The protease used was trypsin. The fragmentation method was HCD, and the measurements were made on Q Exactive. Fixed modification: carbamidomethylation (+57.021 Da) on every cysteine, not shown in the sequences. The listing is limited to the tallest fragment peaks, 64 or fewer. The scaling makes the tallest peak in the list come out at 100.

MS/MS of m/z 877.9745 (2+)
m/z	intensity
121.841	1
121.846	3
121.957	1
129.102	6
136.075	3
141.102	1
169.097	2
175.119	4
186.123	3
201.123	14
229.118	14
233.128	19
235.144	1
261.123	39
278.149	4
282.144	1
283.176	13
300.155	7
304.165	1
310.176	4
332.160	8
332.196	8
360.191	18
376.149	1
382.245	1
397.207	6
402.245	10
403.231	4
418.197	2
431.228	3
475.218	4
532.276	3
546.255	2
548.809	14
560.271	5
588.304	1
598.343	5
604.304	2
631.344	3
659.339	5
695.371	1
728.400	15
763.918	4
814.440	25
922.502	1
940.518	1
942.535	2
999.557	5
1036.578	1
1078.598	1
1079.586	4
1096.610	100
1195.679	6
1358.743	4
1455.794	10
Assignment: DIAPYVPGKPISDVQR - 0.99
Elemental formula: C79H127N21O24 | Calculated mass: 1753.9363 Da | Precursor error: -1.0 ppm | Share of listed intensity explained: 89% | Bonds covered: 11 of 15 | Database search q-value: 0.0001 | Organism: Thermoclostridium stercorarium | Neutral mass: 1753.934 Da | Order not fixed by the main ion series: D1-I2, P10-I11, S12-D13, V14-Q15
Assignments:
* 175.119 = y1
* 402.245 = y3
* 604.304 = y5
* 814.440 = y7
* 942.535 = y8
* 999.557 = y9
* 1096.610 = y10
* 548.809 = y10²⁺
* 1195.679 = y11
* 598.343 = y11²⁺
* 1358.743 = y12
* 1455.794 = y13
* 728.400 = y13²⁺
* 763.918 = y14²⁺
* 229.118 = b2
* 300.155 = b3
* 397.207 = b4
* 560.271 = b5
* 659.339 = b6
* 1078.598 = y10-H2O
* 1079.586 = y10-NH3
* 282.144 = b3-H2O
* 201.123 = a2
* 532.276 = a5
* 631.344 = a6
* 141.102 = internal-AP-CO
* 169.097 = internal-AP
* 186.123 = internal-GK
* 233.128 = internal-PY-CO
* 261.123 = internal-PY
* 283.176 = internal-PGK
* 332.160 = internal-APY
* 360.191 = internal-PYV
* 382.245 = internal-VPGK
* 431.228 = internal-APYV
* 136.075 = imm. Y